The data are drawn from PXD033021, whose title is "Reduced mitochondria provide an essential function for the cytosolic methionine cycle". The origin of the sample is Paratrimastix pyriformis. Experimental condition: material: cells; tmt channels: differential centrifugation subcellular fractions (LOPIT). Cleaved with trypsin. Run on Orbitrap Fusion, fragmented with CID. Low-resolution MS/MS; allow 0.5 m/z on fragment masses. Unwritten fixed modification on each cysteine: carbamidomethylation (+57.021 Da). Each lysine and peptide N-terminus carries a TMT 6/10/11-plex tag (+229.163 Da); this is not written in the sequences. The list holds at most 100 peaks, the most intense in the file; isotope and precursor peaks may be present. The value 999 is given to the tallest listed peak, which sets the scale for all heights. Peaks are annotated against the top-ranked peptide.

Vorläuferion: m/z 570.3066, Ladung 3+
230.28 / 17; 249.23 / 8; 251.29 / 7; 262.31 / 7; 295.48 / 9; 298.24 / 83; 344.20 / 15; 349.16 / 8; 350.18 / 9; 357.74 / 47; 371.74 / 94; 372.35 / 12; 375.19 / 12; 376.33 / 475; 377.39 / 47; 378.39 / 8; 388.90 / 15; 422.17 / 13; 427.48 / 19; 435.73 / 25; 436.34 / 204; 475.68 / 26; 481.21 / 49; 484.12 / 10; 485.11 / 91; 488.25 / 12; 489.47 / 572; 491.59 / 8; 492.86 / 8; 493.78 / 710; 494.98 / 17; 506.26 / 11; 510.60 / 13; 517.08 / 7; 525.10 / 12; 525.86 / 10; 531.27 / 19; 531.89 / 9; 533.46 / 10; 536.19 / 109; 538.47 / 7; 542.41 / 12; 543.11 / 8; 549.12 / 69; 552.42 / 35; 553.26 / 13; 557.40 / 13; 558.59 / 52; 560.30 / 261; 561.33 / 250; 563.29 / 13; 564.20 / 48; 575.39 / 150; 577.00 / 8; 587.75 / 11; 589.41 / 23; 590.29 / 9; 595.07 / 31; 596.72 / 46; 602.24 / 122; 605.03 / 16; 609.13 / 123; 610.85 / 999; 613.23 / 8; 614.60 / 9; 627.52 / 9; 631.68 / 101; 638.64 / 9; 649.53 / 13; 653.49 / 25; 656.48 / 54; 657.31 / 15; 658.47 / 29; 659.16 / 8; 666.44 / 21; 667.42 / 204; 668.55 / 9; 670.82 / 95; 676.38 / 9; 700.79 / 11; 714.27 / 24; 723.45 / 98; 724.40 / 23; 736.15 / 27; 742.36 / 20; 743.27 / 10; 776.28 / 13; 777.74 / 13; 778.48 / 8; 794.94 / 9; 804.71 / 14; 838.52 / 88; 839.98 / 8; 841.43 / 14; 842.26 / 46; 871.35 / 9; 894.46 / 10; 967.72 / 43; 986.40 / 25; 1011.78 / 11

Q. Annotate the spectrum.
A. 376.33 = y1 | 489.47 = y2 | 560.30 = y3 | 723.45 = y4 | 838.52 = y5 | 967.72 = y6 | 481.21 = b2 | 298.24 = b3²⁺ | 742.36 = b4 | 371.74 = b4²⁺ | 436.34 = b5²⁺ | 986.40 = b6 | 493.78 = b6²⁺ | 575.39 = b7²⁺ | 610.85 = b8²⁺ | 667.42 = b9²⁺ | 658.47 = b9-H2O²⁺ | 485.11 = b6-H2O²⁺ or b6-NH3²⁺ | 602.24 = b8-NH3²⁺ or b8-H2O²⁺ | 377.39 = y1 13C | 743.27 = b4 13C

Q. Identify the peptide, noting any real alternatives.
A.
  NHNFEDYALK - very strong, 99%

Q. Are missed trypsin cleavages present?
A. None were missed.